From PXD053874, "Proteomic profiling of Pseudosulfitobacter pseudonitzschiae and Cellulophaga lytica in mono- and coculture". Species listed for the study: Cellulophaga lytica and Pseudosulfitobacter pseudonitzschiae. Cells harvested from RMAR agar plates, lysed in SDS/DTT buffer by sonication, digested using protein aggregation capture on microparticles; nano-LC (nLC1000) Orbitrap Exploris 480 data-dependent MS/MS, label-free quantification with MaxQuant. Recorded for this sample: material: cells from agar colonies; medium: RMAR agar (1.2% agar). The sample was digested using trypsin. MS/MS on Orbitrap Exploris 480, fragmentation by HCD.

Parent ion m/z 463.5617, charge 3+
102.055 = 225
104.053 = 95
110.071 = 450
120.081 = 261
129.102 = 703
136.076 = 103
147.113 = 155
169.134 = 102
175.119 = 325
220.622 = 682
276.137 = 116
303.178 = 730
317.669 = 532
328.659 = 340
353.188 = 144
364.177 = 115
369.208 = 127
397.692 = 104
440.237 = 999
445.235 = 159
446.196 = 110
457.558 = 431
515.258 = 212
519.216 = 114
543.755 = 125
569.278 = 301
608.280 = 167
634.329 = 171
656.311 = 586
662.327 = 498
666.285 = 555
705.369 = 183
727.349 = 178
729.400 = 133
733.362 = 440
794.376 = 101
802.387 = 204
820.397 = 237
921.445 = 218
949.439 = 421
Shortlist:
1. GVRDSFASEHGAR (confidence 0.99)
Modifications: none; Formula: C57H89N21O20; Bond coverage: 7 of 12; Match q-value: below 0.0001; From protein: ATP synthase gamma chain (atpG, F0RHV6); Protein positions: 240-252; Taxon: Cellulophaga lytica; Neutral mass: 1387.663 Da; Residues whose order the peaks leave open: G1-S5, G11-A12
Peak annotations:
imm. E	102.055
imm. H	110.071
imm. F	120.081
a2	129.102
y1	175.119
y4²⁺	220.622
y5-H2O²⁺	276.137
y3	303.178
y6²⁺	328.659
y7²⁺	364.177
y4	440.237
parent-H2O³⁺	457.558
b5	515.258
b10²⁺	543.755
y5	569.278
y11-NH3²⁺	608.280
a6	634.329
y6	656.311
b6	662.327
a7	705.369
y7	727.349
b7	733.362
b8-H2O	802.387
b8	820.397
a9	921.445
b9	949.439